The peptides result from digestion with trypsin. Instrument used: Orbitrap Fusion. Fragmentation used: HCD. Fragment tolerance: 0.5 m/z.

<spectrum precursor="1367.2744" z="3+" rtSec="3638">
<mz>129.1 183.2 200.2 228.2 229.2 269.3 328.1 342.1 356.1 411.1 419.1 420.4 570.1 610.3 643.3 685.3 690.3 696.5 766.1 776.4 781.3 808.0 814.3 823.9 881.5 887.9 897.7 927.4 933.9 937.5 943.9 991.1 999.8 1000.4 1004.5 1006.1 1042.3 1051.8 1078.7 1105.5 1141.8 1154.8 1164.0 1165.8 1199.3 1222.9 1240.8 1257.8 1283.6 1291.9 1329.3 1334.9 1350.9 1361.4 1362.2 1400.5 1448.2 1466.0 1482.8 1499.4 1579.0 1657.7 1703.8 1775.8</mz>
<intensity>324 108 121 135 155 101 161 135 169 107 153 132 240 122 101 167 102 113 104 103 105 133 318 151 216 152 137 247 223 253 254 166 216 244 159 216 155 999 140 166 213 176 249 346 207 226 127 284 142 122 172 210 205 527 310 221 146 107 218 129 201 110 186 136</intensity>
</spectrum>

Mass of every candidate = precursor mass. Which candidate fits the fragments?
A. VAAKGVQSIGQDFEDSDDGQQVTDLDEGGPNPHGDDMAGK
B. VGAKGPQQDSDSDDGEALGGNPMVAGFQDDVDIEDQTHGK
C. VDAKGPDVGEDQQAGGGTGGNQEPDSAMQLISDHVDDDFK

B fits best.

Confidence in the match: confident
Peak assignments: 1051.8 = y19 2+; 1361.4 = prec-H2O 3+; 1165.8 = y22 2+; 129.1 = a2 or y1-H2O; 814.3 = y7; 1257.8 = y24 2+; 937.5 = y17 2+; 1164.0 = b24 2+; 927.4 = y8; 570.1 = y5; 933.9 = b20-H2O 2+; 1400.5 = b14; 881.5 = b9; 999.8 = b21 2+; 1199.3 = b25 2+; 1350.9 = y26 2+; 1703.8 = y15; 356.1 = b4; 685.3 = y6; 991.1 = b21-H2O 2+; 328.1 = a4; 1042.3 = y9; 887.9 = y16 2+; 823.9 = y14 2+; 228.2 = b3; 1499.4 = y13; 610.3 = a7; 1291.9 = y37 3+ or b27-H2O 2+; 200.2 = a3; 1657.7 = b17; 1466.0 = y28 2+; 643.3 = b13 2+